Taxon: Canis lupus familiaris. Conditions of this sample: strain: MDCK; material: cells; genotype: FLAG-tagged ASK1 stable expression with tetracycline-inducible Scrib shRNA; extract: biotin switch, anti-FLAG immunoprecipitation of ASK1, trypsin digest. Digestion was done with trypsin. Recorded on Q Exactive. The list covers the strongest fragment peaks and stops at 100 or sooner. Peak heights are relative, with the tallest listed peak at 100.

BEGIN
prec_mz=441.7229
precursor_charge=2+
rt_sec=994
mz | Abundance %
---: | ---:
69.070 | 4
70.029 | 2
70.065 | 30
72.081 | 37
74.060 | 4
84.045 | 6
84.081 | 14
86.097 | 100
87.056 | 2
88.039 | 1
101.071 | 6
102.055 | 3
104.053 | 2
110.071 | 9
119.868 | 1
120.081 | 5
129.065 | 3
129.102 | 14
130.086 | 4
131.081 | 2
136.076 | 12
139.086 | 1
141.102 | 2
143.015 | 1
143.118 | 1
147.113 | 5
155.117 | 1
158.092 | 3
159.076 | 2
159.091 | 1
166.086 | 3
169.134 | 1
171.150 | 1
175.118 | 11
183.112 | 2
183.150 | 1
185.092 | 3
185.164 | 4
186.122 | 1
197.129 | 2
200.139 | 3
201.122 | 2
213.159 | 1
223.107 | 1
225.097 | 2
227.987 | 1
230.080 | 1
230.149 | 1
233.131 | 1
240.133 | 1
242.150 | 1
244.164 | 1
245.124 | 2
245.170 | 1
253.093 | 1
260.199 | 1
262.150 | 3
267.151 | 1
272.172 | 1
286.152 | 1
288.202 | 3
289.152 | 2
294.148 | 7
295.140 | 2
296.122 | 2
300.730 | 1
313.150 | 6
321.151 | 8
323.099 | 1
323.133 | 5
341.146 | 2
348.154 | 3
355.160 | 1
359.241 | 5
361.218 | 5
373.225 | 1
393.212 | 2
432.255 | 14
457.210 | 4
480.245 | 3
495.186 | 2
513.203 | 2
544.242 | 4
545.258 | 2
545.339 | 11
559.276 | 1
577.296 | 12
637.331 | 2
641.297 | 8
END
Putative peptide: GAIPSYM(ox)K, firm, 99%
Precursor error: -0.5 ppm
Share of listed intensity explained: 54%
Backbone bonds with an ion: 6 of 7
Protein: non-specific serine/threonine protein kinase (STK38, A0A8I3NBP1)
Taxon: Canis lupus
Stretches of unproven order: G1-A2
Ions assigned: 70.065 (imm. P); 84.081 (imm. K-17); 86.097 (imm. L/I); 101.071 (a(2)); 104.053 (imm. M); 129.065 (b(2)); 129.102 (y(1)-18); 130.086 (y(1)-17); 136.076 (imm. Y); 147.113 (y(1)); 185.092 (PS internal); 230.149 (y(2)-64); 242.150 (b(3)); 289.152 (y(5)-64^2); 294.148 (y(2)); 321.151 (y(5)^2); 348.154 (PSY internal); 393.212 (y(3)-64); 457.210 (y(3)); 480.245 (y(4)-64); 544.242 (y(4)); 577.296 (y(5)-64); 641.297 (y(5))